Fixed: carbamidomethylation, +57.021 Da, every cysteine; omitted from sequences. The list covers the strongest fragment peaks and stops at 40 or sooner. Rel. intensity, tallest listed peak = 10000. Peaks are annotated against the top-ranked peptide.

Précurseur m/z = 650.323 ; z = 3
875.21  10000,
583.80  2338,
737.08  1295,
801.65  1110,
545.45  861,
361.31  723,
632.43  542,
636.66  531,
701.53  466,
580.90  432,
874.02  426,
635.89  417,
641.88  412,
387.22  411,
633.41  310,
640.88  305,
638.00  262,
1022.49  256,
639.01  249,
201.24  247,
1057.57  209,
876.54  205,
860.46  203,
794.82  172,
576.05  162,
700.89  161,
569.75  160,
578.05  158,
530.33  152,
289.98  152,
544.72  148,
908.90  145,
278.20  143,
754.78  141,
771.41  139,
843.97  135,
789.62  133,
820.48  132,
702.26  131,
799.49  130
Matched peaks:
875.21 → y15²⁺
583.80 → y15³⁺
737.08 → y13²⁺
801.65 → y14²⁺
545.45 → y9²⁺
701.53 → y12²⁺
580.90 → y10²⁺
635.89 → y11-H2O²⁺
201.24 → b2
860.46 → b8
First choice: TVFEALQAPACHENMVK[+4.0251]
Confidence: fairly high, 90%
PTMs: a SILAC label on K17; Molecular formula: C84H129[2H]4N23O26S2; Calculated mass: 1947.9485 Da; Backbone bonds with an ion: 6 of 16; From protein: AP-2 complex subunit alpha-1 (AP2A1, O95782); Taxon: Homo sapiens; Observed mass: 1947.947 Da; Order not shown by the fragments: T1-V2, L6-Q7, P9-K17

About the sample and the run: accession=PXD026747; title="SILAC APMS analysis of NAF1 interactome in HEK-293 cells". The sample was sourced from Homo sapiens. Recorded for this sample: strain: Flp-In T-REx 293; material: cells; time: 3 h induction. Digestion: trypsin. Acquisition was done on LTQ Orbitrap Elite. Fragment m/z values are accurate only to about 0.5.